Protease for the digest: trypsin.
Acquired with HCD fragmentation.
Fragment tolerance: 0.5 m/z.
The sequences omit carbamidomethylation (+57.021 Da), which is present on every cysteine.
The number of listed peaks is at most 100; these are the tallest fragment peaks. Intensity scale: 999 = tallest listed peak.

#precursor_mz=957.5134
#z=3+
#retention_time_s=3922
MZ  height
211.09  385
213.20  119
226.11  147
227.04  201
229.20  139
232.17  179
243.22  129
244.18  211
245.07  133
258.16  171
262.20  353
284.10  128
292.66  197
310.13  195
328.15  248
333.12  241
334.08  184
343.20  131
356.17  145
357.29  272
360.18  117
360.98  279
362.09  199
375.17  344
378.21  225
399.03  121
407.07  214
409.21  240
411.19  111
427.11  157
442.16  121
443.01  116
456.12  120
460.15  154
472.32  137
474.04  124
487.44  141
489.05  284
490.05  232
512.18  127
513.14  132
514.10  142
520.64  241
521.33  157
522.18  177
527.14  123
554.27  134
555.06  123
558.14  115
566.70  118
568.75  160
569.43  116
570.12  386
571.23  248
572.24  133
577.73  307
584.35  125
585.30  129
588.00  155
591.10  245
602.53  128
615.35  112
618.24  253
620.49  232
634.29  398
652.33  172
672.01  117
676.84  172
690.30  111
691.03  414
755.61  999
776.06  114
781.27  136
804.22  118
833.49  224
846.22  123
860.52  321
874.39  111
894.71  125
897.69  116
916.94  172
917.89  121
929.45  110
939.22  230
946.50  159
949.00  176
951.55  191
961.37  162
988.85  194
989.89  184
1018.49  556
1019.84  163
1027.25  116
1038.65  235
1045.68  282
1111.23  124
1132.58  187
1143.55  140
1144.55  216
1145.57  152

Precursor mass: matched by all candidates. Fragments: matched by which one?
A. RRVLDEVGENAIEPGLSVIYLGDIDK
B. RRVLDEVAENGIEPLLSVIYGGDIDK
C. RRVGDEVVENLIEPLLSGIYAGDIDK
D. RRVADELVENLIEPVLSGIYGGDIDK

Best fit: C
Counting the matched b and y ions gives 7 for A, 8 for B, 25 for C and 6 for D.

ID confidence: 0.99
Peak identities:
- b13²⁺, 755.61
- b12²⁺, 691.03
- b11²⁺, 634.29
- y2, 262.20
- y3, 375.17
- b15²⁺, 860.52
- b10²⁺, 577.73
- b19²⁺, 1045.68
- y6, 618.24
- y10, 1038.65
- b16²⁺, 916.94
- y7, 781.27
- b5, 584.35
- b14²⁺, 804.22